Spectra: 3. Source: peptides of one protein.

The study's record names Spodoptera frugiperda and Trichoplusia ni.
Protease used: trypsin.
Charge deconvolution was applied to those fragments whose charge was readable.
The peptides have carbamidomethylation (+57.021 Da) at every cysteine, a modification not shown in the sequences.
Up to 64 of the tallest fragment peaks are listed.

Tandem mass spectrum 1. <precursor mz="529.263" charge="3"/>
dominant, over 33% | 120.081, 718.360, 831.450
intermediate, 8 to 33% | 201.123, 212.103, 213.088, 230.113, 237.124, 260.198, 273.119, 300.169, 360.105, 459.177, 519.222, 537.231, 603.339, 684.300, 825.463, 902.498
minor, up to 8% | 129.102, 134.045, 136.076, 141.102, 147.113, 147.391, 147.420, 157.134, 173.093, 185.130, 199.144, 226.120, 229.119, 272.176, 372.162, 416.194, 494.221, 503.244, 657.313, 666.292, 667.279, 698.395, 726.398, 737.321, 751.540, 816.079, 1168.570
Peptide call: TYTGNFAIDEDVLK
Probability correct: 0.98
Interpreted peaks: 718.360 (y6), 831.450 (y7), 120.081 (immonium F), 360.105 (int. DED), 237.124 (a2), 260.198 (y2), 684.300 (b6), 201.123 (int. ID-CO), 537.231 (b5), 603.339 (y5), 459.177 (int. DEDV), 902.498 (y8), 273.119 (int. TGN), 519.222 (b5-H2O), 667.279 (b6-NH3), 229.119 (int. ID), 666.292 (b6-H2O), 737.321 (b7-H2O), 136.076 (immonium Y), 185.130 (int. AI), 157.134 (int. AI-CO), 147.113 (y1), 129.102 (y1-H2O)

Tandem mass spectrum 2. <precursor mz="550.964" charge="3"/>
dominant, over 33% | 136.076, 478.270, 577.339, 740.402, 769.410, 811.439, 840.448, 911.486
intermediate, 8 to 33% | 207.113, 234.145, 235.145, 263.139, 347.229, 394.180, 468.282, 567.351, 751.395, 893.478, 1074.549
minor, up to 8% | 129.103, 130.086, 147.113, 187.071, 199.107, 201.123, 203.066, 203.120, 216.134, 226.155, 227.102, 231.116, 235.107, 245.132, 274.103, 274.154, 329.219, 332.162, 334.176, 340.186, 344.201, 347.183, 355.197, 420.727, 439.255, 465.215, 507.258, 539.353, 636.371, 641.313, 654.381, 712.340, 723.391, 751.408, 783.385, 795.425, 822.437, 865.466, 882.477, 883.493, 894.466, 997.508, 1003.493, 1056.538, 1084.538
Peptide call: KPEIVSDAAYVMLSK
Probability correct: 0.99
Interpreted peaks: 740.402 (y6), 769.410 (b7), 840.448 (b8), 911.486 (b9), 577.339 (y5), 478.270 (y4), 811.439 (y7), 136.076 (immonium Y), 234.145 (y2), 347.229 (y3), 468.282 (b4), 567.351 (b5), 1074.549 (b10), 235.145 (int. YV-CO), 263.139 (int. YV), 751.395 (b7-H2O), 394.180 (int. YVM), 207.113 (int. AY-CO), 893.478 (b9-H2O), 147.113 (y1), 654.381 (b6), 883.493 (a9), 334.176 (int. AYV), 129.103 (y1-H2O), 822.437 (b8-H2O), 882.477 (y8), 340.186 (int. PEI), 231.116 (int. VM), 636.371 (b6-H2O), 439.255 (int. PEIV), 227.102 (int. PE), 216.134 (y2-H2O), 235.107 (int. AY), 203.066 (int. SD), 226.155 (b2), 332.162 (int. MLS), 274.103 (int. SDA), 355.197 (b3), 203.120 (int. VM-CO), 420.727 (b8^2), 539.353 (a5), 641.313 (int. PEIVSD), 997.508 (y9), 1084.538 (y10), 130.086 (y1-NH3), 245.132 (int. ML), 894.466 (b9-NH3), 344.201 (int. VML), 199.107 (int. PE-CO), 187.071 (int. DA), 329.219 (y3-H2O), 465.215 (int. AYVM), 1056.538 (b10-H2O), 201.123 (int. LS)

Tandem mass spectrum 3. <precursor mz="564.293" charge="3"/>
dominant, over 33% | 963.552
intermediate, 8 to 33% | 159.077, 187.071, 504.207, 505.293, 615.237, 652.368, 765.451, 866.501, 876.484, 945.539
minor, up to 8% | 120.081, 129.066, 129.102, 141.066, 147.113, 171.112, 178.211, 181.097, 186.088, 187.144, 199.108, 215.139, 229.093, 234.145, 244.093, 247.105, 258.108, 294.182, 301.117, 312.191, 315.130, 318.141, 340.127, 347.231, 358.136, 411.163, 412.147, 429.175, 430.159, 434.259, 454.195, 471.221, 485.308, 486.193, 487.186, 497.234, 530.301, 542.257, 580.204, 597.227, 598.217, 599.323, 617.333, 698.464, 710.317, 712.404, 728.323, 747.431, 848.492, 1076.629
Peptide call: DAAGDGQIPTLFASISK
Probability correct: 0.99
Interpreted peaks: 963.552 (y9), 945.539 (y9-H2O), 187.071 (b2), 159.077 (a2), 652.368 (y6), 765.451 (y7), 866.501 (y8), 615.237 (b7), 505.293 (y5), 187.144 (int. TL-CO), 434.259 (y4), 728.323 (b8), 430.159 (b5), 186.088 (int. GQ), 258.108 (b3), 597.227 (b7-H2O), 358.136 (int. GDGQ), 199.108 (int. PT), 301.117 (int. DGQ), 234.145 (y2), 171.112 (int. PT-CO), 129.102 (y1-H2O), 244.093 (int. AGD), 598.217 (b7-NH3), 315.130 (b4), 412.147 (b5-H2O), 120.081 (immonium F), 312.191 (int. IPT), 1076.629 (y10), 181.097 (int. PT-H2O), 294.182 (int. IPT-H2O), 347.231 (y3), 147.113 (y1), 530.301 (int. PTLFA), 848.492 (y8-H2O), 129.066 (int. AG), 215.139 (int. TL), 710.317 (b8-H2O), 617.333 (int. PTLFAS)

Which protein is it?
Hydroxysteroid dehydrogenase-like protein 2 (LOC113494723, A0A7E5VKX6, Trichoplusia ni).

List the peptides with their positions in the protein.
KPEIVSDAAYVMLSK (221-235), TYTGNFAIDEDVLK (239-252), DAAGDGQIPTLFASISK (320-336).

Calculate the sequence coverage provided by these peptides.
11% (46 of 435 residues).